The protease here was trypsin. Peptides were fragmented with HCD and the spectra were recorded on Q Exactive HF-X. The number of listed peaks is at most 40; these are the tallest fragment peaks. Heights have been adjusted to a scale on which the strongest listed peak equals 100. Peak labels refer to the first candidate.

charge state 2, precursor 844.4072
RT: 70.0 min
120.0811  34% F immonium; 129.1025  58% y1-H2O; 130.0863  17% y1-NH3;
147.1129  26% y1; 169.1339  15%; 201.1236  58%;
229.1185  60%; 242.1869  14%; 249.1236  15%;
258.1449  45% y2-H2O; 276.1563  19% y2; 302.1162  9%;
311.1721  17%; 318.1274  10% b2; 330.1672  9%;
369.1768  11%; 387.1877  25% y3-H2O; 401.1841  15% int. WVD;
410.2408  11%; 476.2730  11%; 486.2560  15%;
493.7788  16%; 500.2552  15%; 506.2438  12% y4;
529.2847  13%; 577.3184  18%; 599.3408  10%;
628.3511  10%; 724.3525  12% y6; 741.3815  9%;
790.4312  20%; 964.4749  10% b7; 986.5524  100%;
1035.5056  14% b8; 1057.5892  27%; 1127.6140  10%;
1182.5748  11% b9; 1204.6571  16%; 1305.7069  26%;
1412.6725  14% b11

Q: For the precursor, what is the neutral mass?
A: By the relation M = (m/z − 1.00728) × 2, M is 1686.800 Da.

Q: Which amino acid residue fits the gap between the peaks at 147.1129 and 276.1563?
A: The residue mass of glutamate (E) is 129.0426, which matches the gap of 129.0434.

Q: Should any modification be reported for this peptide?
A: No modification to report.

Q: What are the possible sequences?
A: MWVDRYLAFTEEK - secure
Probably mixed in: VETGVLKPGM(+15.99)VVTFAPVNVTTEVK/3 at m/z 844.46, with b2 229.1185, b3 330.1672, y4 476.2730, b5 486.2560, y5 577.3184, b6 599.3408, y7 790.4312, y9 986.5524, y10 1057.5892, b11 1127.6140, y11 1204.6571, y12 1305.7069